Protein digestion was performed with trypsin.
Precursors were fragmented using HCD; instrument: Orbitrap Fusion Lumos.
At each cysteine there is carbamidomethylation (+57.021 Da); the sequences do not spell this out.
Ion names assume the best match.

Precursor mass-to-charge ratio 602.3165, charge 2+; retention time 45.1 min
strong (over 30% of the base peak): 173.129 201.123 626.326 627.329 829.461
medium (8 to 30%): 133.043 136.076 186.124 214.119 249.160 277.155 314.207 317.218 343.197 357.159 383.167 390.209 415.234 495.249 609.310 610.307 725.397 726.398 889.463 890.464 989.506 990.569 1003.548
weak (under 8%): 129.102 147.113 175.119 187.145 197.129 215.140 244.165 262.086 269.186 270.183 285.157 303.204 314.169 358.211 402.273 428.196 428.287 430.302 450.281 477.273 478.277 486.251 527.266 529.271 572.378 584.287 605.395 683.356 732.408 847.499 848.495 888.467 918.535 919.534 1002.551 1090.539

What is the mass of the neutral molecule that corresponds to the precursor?
Take the m/z, subtract 1.00728, multiply what remains by 2, and you get 1202.618 Da.

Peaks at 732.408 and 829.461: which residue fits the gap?
The match is proline (P): gap 97.053, residue mass 97.053.

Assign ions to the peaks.
147.113 y(1) +K; 303.204 y(3) +GV; 402.273 y(4) +V; 572.378 y(6) +GL; 732.408 y(7) +C; 829.461 y(8) +P; 415.234 y(8)^2; 495.249 y(9)^2 +C; 1090.539 y(10) +T; 215.140 b(2) +IT; 129.102 y(1)-H2O; 197.129 b(2)-H2O; 357.159 b(3)-H2O; 187.145 a(2); 133.043 imm. C(cam)

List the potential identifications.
{"ITCPCGLVGVK": "99%"}
Probably co-isolated: SILYVPGNNPK/2 at m/z 601.33, with 201.123 b(2); 244.165 y(2); 314.207 b(3); 358.211 y(3); 477.273 b(4); 529.271 y(5); 626.326 y(6); 725.397 y(7)